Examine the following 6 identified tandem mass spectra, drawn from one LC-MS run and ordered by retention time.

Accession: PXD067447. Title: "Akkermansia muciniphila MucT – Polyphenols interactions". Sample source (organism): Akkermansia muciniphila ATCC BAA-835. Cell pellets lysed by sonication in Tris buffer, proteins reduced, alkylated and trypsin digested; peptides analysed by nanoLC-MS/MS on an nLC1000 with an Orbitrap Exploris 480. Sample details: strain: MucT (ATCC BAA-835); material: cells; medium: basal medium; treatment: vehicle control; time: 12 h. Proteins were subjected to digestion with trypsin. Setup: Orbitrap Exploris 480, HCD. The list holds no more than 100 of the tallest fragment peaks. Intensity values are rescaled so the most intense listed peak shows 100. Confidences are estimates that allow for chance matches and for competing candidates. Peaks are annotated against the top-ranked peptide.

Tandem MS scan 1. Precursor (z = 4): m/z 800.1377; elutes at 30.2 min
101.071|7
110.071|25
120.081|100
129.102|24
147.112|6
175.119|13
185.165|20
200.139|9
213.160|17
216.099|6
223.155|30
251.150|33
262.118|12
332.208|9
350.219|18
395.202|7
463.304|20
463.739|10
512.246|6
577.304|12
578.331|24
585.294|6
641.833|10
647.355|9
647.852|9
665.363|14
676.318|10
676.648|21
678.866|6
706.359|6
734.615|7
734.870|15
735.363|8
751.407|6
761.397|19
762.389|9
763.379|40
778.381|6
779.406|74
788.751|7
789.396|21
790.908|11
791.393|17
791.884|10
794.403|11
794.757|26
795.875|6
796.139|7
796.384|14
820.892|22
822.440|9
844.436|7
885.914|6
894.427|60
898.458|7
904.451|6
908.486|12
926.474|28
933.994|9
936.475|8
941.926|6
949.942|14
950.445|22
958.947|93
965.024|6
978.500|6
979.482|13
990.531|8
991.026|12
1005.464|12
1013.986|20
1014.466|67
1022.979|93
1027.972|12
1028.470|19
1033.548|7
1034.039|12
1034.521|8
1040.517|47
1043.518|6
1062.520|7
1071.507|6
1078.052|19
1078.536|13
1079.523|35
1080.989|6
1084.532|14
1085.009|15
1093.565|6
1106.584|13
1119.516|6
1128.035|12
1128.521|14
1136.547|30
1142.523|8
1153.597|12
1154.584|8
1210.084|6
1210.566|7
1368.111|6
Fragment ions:
175.119 → y1 +R
789.396 → y6
395.202 → y6++
585.294 → y9++ +HKD
641.833 → y10++ +L
706.359 → y11++ +E
763.379 → y12++ +N
820.892 → y13++ +D
894.427 → y14++ +F
958.947 → y15++ +E
1022.979 → y16++ +Q
1079.523 → y17++ +I
1136.547 → y18++ +N
1210.084 → y19++ +F
251.150 → b2 +HI
350.219 → b3 +V
463.304 → b4 +I
578.331 → b5 +D
665.363 → b6 +S
779.406 → b7 +N
926.474 → b8 +F
463.739 → b8++
1040.517 → b9 +N
1153.597 → b10 +I
577.304 → b10++
885.914 → y14-NH3++
1014.466 → y16-NH3++
1128.035 → y18-NH3++
332.208 → b3-H2O
647.355 → b6-H2O
761.397 → b7-H2O
512.246 → b9-NH3++
949.942 → b16-NH3++
223.155 → a2
751.407 → a7
185.165 → internal IV-CO
213.160 → internal IV
262.118 → internal NF
101.071 → immonium Q
110.071 → immonium H
120.081 → immonium F
950.445 → b16-NH3++ 13C
Call: HIVIDSNFNIQEFDNELHKDNNETRR
Confidence in the match: confident
Chemical formula: C136H209N43O47
Theoretical neutral mass: 3196.5286 Da
Cleavages seen: 18 of 25
Observed mass: 3196.522 Da
Order not shown by the fragments: H1-I2, H18-D20, N21-R25

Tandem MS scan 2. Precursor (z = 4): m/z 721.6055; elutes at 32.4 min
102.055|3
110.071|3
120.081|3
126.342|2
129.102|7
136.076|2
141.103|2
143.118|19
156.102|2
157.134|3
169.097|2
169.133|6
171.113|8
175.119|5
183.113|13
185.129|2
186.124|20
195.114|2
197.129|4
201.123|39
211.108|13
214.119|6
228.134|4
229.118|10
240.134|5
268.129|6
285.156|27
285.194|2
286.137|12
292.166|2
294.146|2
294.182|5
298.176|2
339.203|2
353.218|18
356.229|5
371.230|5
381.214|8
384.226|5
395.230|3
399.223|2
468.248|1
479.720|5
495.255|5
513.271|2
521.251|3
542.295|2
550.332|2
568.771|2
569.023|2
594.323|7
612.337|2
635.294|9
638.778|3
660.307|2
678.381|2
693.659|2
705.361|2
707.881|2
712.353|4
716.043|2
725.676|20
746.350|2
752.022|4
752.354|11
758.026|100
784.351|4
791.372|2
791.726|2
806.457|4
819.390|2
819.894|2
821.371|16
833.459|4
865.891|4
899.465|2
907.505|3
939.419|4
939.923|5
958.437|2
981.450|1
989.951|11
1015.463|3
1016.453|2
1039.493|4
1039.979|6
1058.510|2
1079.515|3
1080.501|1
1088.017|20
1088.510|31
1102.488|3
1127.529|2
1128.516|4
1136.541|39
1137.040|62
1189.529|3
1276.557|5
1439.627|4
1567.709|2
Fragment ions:
175.119 → y1 +R
521.251 → y4 +NTM
635.294 → y5 +N
821.371 → y6 +W
958.437 → y7 +H
479.720 → y7++
1015.463 → y8 +G
1102.488 → y9 +S
1189.529 → y10 +S
1276.557 → y11 +S
638.778 → y11++
1439.627 → y12 +Y
1567.709 → y13 +K
784.351 → y13++
865.891 → y14++ +Y
939.419 → y15++ +F
989.951 → y16++ +T
660.307 → y16+++
1039.493 → y17++ +V
1088.017 → y18++ +P
725.676 → y18+++
1136.541 → y19++ +P
758.026 → y19+++
229.118 → b2 +EV
286.137 → b3 +G
399.223 → b4 +I
513.271 → b5 +N
612.337 → b6 +V
981.450 → y16-NH3++
1079.515 → y18-NH3++
1127.529 → y19-H2O++
211.108 → b2-H2O
268.129 → b3-H2O
381.214 → b4-H2O
495.255 → b5-H2O
594.323 → b6-H2O
102.055 → a1
201.123 → a2
371.230 → a4
143.118 → internal GI-CO
169.133 → internal VP-CO
171.113 → internal GI
186.124 → internal NV-CO
195.114 → internal PP
197.129 → internal VP
214.119 → internal NV
228.134 → internal IN
285.156 → internal GIN
292.166 → internal YK
294.182 → internal VPP
298.176 → internal PVT
384.226 → internal VGIN
395.230 → internal PPVT
542.295 → internal PPVTF
705.361 → internal PPVTFY
110.071 → immonium H
120.081 → immonium F
136.076 → immonium Y
939.923 → y15++ 13C
1088.510 → y18++ 13C
1137.040 → y19++ 13C
Call: EVGINVPPVTFYKYSSSGHWNNTMR
Confidence in the match: confident
Chemical formula: C130H191N35O38S
Theoretical neutral mass: 2882.3810 Da
Cleavages seen: 21 of 24
Observed mass: 2882.393 Da
Order not shown by the fragments: E1-V2, N22-M24

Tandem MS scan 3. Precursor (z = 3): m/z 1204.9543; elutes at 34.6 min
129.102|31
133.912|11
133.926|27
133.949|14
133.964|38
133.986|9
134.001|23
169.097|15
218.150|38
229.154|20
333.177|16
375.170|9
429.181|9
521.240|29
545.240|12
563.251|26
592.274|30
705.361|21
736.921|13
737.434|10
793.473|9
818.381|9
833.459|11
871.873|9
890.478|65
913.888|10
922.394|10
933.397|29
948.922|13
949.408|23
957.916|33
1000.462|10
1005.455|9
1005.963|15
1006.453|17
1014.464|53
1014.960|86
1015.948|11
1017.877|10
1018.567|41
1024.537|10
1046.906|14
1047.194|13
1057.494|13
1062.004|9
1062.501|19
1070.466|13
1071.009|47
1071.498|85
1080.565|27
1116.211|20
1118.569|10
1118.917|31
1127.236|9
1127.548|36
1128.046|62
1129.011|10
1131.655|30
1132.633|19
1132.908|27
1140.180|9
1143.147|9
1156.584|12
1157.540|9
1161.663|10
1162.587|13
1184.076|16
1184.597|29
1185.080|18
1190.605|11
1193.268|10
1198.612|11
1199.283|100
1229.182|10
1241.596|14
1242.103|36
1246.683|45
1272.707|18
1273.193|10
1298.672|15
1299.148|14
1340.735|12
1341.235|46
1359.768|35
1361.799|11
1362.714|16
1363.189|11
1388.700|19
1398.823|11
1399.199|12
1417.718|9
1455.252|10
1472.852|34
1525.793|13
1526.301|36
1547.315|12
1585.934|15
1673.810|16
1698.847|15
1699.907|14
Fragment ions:
218.150 → y2 +AK
333.177 → y3 +D
521.240 → y5 +GM
592.274 → y6 +A
705.361 → y7 +L
833.459 → y8 +K
890.478 → y9 +G
1018.567 → y10 +K
1131.655 → y11 +L
1246.683 → y12 +D
1359.768 → y13 +I
1472.852 → y14 +L
736.921 → y14++
1585.934 → y15 +I
793.473 → y15++
1340.735 → y26++
1525.793 → y30++
1118.569 → y33+++ +DTS
375.170 → b3 +MKD
563.251 → b5 +TS
818.381 → b8 +PSA
933.397 → b9 +D
1070.466 → b10 +H
871.873 → b17++
922.394 → b18++ +T
957.916 → b19++ +A
1014.464 → b20++ +L
1071.009 → b21++ +I
1127.548 → b22++ +L
1184.076 → b23++ +I
1241.596 → b24++ +D
129.102 → y1-H2O
545.240 → b5-H2O
913.888 → b18-NH3++
948.922 → b19-H2O++
949.408 → b19-NH3++
1005.455 → b20-H2O++
1062.004 → b21-H2O++
1199.283 → p-NH3+++
1005.963 → b20-H2O++ 13C
1014.960 → b20++ 13C
1062.501 → b21-H2O++ 13C
1128.046 → b22++ 13C
1242.103 → b24++ 13C
1526.301 → y30++ 13C
Call: MKDTSPSADHSTANQGNTALILIDLKGKLAGMDAK
Confidence in the match: confident
Chemical formula: C152H258N44O53S2
Theoretical neutral mass: 3611.8287 Da
Cleavages seen: 22 of 34
Observed mass: 3611.841 Da
Order not shown by the fragments: M1-K2, T4-S5, P6-A8, S11-N17, G31-M32, A34-K35

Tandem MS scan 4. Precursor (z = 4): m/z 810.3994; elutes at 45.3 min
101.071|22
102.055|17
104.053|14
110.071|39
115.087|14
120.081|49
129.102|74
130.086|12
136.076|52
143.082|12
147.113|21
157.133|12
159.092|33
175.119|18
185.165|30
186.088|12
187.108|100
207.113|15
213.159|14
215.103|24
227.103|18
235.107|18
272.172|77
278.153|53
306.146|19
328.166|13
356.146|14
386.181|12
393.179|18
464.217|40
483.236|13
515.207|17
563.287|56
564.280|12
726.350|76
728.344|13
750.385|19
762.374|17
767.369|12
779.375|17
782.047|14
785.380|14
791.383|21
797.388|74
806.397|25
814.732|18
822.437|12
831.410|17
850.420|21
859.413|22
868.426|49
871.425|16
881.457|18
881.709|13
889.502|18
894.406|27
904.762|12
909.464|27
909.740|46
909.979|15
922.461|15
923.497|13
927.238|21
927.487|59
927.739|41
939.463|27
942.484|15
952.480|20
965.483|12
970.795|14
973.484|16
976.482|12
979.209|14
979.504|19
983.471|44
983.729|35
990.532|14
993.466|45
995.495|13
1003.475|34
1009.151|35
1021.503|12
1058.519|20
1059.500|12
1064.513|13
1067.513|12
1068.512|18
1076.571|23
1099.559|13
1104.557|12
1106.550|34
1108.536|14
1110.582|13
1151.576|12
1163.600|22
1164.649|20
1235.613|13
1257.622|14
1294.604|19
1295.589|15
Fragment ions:
147.113 → y1 +K
278.153 → y2 +M
393.179 → y3 +D
464.217 → y4 +A
563.287 → y5 +V
726.350 → y6 +Y
797.388 → y7 +A
868.426 → y8 +A
939.463 → y9 +A
1068.512 → y10 +E
1294.604 → y12 +PE
762.374 → y14++ +KT
859.413 → y16++ +GH
215.103 → b2 +DV
515.207 → b5 +DNA
894.406 → b8 +LHE
993.466 → b9 +V
1106.550 → b10 +I
922.461 → b16++
1021.503 → b18++ +TP
767.369 → b20+++ +EE
814.732 → b22+++ +AA
129.102 → y1-H2O
130.086 → y1-NH3
779.375 → y7-H2O
850.420 → y8-H2O
187.108 → a2
115.087 → internal AA-CO
143.082 → internal AA
185.165 → internal VI-CO
186.088 → internal NA
207.113 → internal AY-CO
213.159 → internal VI
227.103 → internal PE
235.107 → internal AY
306.146 → internal AAY
356.146 → internal PEE
101.071 → immonium Q
102.055 → immonium E
104.053 → immonium M
110.071 → immonium H
136.076 → immonium Y
159.092 → immonium W
Call: DVDNALHEVIQTWGHKTPEEAAAYVADMK
Confidence in the match: fairly confident
Chemical formula: C142H216N38O47S
Theoretical neutral mass: 3237.5401 Da
Cleavages seen: 20 of 28
Observed mass: 3237.568 Da
Order not shown by the fragments: D1-V2, D3-A5, L6-E8, Q11-W13, G14-H15

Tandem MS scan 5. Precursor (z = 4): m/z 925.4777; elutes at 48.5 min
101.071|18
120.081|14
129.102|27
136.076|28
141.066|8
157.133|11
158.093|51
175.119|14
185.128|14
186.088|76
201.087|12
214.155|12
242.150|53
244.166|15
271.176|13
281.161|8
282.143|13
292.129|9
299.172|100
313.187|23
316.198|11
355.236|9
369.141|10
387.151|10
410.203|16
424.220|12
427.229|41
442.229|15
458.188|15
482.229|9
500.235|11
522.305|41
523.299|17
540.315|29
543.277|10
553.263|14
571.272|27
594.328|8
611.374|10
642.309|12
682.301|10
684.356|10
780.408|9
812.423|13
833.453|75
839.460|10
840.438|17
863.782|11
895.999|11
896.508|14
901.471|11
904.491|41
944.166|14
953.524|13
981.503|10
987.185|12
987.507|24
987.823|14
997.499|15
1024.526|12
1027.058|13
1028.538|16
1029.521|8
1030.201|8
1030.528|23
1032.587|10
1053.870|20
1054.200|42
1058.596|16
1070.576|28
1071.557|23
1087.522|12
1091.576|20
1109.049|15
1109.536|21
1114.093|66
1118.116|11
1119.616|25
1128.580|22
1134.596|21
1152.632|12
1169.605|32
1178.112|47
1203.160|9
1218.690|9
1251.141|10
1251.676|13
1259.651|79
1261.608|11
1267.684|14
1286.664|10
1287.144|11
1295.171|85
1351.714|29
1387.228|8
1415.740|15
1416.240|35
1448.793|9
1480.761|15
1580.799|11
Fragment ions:
175.119 → y1 +R
522.305 → y4 +SFI
833.453 → y7 +PVD
904.491 → y8 +A
1032.587 → y9 +K
1119.616 → y10 +S
1218.690 → y11 +V
1448.793 → y13 +TE
839.460 → y15++ +TK
895.999 → y16++ +L
953.524 → y17++ +D
1027.058 → y18++ +F
1070.576 → y19++ +S
1114.093 → y20++ +S
1178.112 → y21++ +Q
1259.651 → y22++ +Y
1295.171 → y23++ +A
863.782 → y23+++
1351.714 → y24++ +L
901.471 → y24+++
1387.228 → y25++ +A
1415.740 → y26++ +G
944.166 → y26+++
987.185 → y27+++ +E
1030.201 → y28+++ +E
1053.870 → y29+++ +A
1091.576 → y30+++ +L
186.088 → b2 +NA
299.172 → b3 +L
427.229 → b4 +Q
540.315 → b5 +L
997.499 → b10
1169.605 → y21-NH3++
1251.141 → y22-NH3++
1286.664 → y23-NH3++
281.161 → b3-H2O
282.143 → b3-NH3
410.203 → b4-NH3
594.328 → b6-NH3
1580.799 → b30-NH3++
158.093 → a2
271.176 → a3
157.133 → internal AL-CO
185.128 → internal AL
201.087 → internal AE
214.155 → internal LQ-CO
242.150 → internal LQ
292.129 → internal YQ
313.187 → internal ALQ
355.236 → internal LQL
387.151 → internal AEEG
442.229 → internal QLAE
101.071 → immonium Q
120.081 → immonium F
136.076 → immonium Y
896.508 → y16++ 13C
1030.528 → y28+++ 13C
1054.200 → y29+++ 13C
1416.240 → y26++ 13C
Call: NALQLAEEGALAYQSSFDLTKTEVSKAPVDSFIR
Confidence in the match: confident
Chemical formula: C164H260N42O55
Theoretical neutral mass: 3697.8839 Da
Cleavages seen: 26 of 33
Observed mass: 3697.882 Da
Order not shown by the fragments: N1-A2, T20-K21, T22-E23, P28-D30, S31-I33

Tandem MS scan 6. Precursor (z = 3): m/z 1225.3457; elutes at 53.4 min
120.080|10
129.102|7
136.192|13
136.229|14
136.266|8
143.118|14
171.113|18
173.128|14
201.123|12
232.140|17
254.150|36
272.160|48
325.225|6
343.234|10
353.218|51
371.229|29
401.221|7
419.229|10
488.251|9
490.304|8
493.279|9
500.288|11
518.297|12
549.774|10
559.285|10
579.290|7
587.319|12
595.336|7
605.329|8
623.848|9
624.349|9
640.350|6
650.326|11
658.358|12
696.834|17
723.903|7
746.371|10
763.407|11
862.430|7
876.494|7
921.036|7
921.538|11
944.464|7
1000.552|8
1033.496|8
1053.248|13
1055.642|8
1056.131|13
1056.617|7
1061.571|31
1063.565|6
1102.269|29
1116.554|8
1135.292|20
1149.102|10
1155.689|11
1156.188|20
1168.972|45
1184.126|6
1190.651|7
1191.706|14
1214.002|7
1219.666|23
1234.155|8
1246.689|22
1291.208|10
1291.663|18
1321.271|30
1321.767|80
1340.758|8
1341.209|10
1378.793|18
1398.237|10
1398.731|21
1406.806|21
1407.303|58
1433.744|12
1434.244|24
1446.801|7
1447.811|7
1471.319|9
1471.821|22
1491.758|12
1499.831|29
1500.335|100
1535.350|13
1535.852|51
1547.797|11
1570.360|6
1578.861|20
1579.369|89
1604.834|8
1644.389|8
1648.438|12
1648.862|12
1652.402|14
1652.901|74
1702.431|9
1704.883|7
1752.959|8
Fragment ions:
232.140 → y2 +GR
579.290 → y5 +FAE
650.326 → y6 +A
763.407 → y7 +L
876.494 → y8 +L
1061.571 → y10 +GQ
595.336 → y11++ +K
1246.689 → y12 +G
623.848 → y12++
1446.801 → y14 +SI
723.903 → y14++
921.036 → y18++
1155.689 → y22++
1321.271 → y25++ +PYA
1406.806 → y27++ +GN
1471.319 → y28++ +E
1499.831 → y29++ +G
1535.350 → y30++ +A
1578.861 → y31++ +S
1652.402 → y32++ +F
171.113 → b2 +AV
272.160 → b3 +T
371.229 → b4 +V
518.297 → b5 +F
605.329 → b6 +S
862.430 → b9 +AGE
1033.496 → b11 +GN
1570.360 → y31-NH3++
254.150 → b3-H2O
353.218 → b4-H2O
500.288 → b5-H2O
587.319 → b6-H2O
658.358 → b7-H2O
143.118 → a2
343.234 → a4
490.304 → a5
1219.666 → p-NH3+++
120.080 → immonium F
624.349 → y12++ 13C
921.538 → y18++ 13C
1156.188 → y22++ 13C
1321.767 → y25++ 13C
1407.303 → y27++ 13C
1447.811 → y14 13C
1471.821 → y28++ 13C
1500.335 → y29++ 13C
Call: AVTVFSAGEGNPYASIRIPALLSIGKGQLLAFAEGR
Confidence in the match: confident
Chemical formula: C167H269N45O48
Theoretical neutral mass: 3672.9992 Da
Cleavages seen: 20 of 35
Observed mass: 3673.015 Da
Order not shown by the fragments: A1-V2, G10-N11, P12-A14, S15-I18, P19-L22, S23-I24, G27-Q28, F32-E34, G35-R36